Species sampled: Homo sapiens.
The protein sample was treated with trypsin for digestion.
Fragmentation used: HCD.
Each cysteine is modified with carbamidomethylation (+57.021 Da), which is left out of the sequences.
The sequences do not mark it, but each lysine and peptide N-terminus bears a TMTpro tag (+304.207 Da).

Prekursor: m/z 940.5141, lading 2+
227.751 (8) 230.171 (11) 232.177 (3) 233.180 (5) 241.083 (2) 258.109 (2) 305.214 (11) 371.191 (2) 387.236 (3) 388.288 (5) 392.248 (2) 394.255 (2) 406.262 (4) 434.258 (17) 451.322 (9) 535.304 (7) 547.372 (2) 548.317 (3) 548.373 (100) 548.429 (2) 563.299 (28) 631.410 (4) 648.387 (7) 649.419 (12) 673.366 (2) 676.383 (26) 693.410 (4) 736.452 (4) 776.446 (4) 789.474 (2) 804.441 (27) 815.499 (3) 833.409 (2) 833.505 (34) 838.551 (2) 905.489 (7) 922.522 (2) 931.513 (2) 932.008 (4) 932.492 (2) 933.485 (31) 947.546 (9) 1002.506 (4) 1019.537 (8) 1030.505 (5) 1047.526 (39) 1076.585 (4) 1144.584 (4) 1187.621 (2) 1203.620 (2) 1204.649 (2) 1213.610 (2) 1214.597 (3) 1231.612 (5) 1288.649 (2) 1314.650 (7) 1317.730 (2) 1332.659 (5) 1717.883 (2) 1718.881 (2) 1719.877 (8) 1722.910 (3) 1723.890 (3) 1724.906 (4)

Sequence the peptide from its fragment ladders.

Precursor record: m/z 940.5141 | charge 2+ | neutral mass 1879.014 Da.

y ladder as read from the C-terminus, with water plus a proton (19.018) as the base:
y1 451.322: +432.304 = K(+304.21)
y2 548.373: +97.051 = P
y3 649.419: +101.046 = T
y4 736.452: +87.033 = S
y5 833.505: +97.053 = P
y6 947.546: +114.041 = N
y7 1076.585: +129.039 = E
y8 1204.649: +128.064 = Q
y9 1317.730: +113.081 = L/I
Taking the last y ion from MH+ leaves 562.29 = perhaps E + E, after taking off the terminal +304.21

The b ions, taken from the N-terminus, build up from a proton (1.007):
b1 434.258: +433.251 = E with the terminal +304.21
b2 563.299: +129.041 = E
b3 676.383: +113.084 = L/I
b4 804.441: +128.058 = Q
b5 933.485: +129.044 = E
b6 1047.526: +114.041 = N
b7 1144.584: +97.058 = P
b8 1231.612: +87.028 = S
b9 1332.659: +101.047 = T
Gap from the last b ion to MH+ - H2O: 529.35 = a mass that would fit K(+304.21) + P

Match: EELQENPSTPK, calculated mass 1879.018 Da. The masses do not tell L from I, so that choice is not read from the ladders.

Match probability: 99%
Marked peaks:
y1	451.322
y2	548.373
y3	649.419
y4	736.452
y5	833.505
y6	947.546
y7	1076.585
y8	1204.649
y9	1317.730
b1	434.258
b2	563.299
b3	676.383
b4	804.441
b5	933.485
b6	1047.526
b7	1144.584
b8	1231.612
b9	1332.659
y3-H2O	631.410
y5-H2O	815.499
y8-NH3	1187.621
b6-NH3	1030.505
b8-H2O	1213.610
b9-H2O	1314.650
a1	406.262
a2	535.304
a3	648.387
a4	776.446
a5	905.489
a6	1019.537
a8	1203.620
precursor-H2O++	931.513
precursor-NH3++	932.008
internal QE	258.109
internal ELQ	371.191
intact tag	305.214